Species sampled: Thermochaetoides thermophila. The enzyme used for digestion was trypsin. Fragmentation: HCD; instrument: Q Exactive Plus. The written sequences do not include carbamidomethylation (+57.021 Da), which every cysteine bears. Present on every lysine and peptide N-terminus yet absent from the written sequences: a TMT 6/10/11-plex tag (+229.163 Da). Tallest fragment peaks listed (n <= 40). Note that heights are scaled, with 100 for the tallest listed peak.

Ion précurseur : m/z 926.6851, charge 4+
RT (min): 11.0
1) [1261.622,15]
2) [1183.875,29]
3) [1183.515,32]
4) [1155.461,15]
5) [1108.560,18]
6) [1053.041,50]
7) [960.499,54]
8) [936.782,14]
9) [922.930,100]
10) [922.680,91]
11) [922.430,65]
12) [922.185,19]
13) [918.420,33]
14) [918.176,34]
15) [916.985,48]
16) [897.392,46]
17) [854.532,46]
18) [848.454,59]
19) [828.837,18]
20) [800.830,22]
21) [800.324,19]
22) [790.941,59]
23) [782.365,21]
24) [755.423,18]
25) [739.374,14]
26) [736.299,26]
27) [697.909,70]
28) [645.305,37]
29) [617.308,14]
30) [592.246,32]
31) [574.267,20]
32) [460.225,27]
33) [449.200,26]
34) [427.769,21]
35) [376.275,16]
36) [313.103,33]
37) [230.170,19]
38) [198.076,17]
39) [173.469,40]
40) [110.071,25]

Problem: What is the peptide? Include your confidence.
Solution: DDNAHDGGGDSSNQGQSHDADQQQRPPQGVK - 0.99

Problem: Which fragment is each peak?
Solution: y1 (376.275), y6 (854.532), y6++ (427.769), y10++ (697.909), y11++ (755.423), y12++ (790.941), y13++ (848.454), y14++ (916.985), y15++ (960.499), y17++ (1053.041), b2 (460.225), b3 (574.267), b4 (645.305), b5 (782.365), b6 (897.392), b6++ (449.200), b10++ (592.246), b13++ (736.299), b14++ (800.324), b15++ (828.837), b21++ (1155.461), y18-NH3++ (1108.560), a4 (617.308), parent-H2O++++ (922.185), parent-NH3++++ (922.430), immonium H (110.071), tag ion (230.170), b14++ 13C (800.830), parent-NH3++++ 13C (922.680), parent-NH3++++ 13C2 (922.930)

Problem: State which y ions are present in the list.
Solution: y1, y6, y10, y11, y12, y13, y14, y15 and y17.